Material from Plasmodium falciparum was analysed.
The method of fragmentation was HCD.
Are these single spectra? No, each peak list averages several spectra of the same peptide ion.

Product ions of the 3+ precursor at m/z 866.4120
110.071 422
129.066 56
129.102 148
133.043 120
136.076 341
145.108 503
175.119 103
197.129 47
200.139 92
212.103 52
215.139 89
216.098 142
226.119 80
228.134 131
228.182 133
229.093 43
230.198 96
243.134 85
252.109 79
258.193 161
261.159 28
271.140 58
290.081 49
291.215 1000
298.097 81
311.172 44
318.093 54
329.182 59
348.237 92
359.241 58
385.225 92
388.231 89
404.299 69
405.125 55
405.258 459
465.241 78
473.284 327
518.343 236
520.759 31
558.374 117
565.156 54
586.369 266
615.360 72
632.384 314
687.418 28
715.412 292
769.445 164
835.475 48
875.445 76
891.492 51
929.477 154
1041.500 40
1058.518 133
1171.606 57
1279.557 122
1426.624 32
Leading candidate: [iTRAQ4plex]-LTNLEC[Carbamidomethyl]SSDDFLEC[Carbamidomethyl]HNINK[iTRAQ4plex] [firm]
Modifications: an iTRAQ 4-plex tag on the N-terminus, carbamidomethylation on C6, carbamidomethylation on C14 and an iTRAQ 4-plex tag on K19 | Explained intensity: 83% | Order taken from the database: S7-D10
Interpreted peaks:
* 291.215 = y1
* 145.108 = whole tag
* 405.258 = y2
* 110.071 = imm H
* 473.284 = b3
* 632.384 = y4
* 715.412 = b5
* 586.369 = b4
* 518.343 = y3
* 769.445 = y5
* 258.193 = b1
* 929.477 = y6
* 216.098 = internal-TN
* 1058.518 = y7
* 228.134 = internal-NL
* 1279.557 = b10
* 133.043 = imm C(cam)
* 558.374 = a4
* 230.198 = a1
* 200.139 = internal-NL-CO
* 385.225 = y5++
* 388.231 = y2-NH3
* 215.139 = internal-LE-CO
* 243.134 = internal-LE
* 298.097 = internal-C[Carbamidomethyl]H
* 252.109 = internal-HN
* 465.241 = y6++
* 875.445 = b6
* 615.360 = y4-NH3
* 329.182 = internal-TNL
* 359.241 = b2
* 1171.606 = y8
* 405.125 = internal-SSDD
* 318.093 = internal-SDD
* 290.081 = internal-EC[Carbamidomethyl]
* 311.172 = internal-TNL-H2O
* 1041.500 = y7-NH3
* 1426.624 = b11
* 520.759 = y7-H2O++
* 261.159 = internal-FL
* 687.418 = a5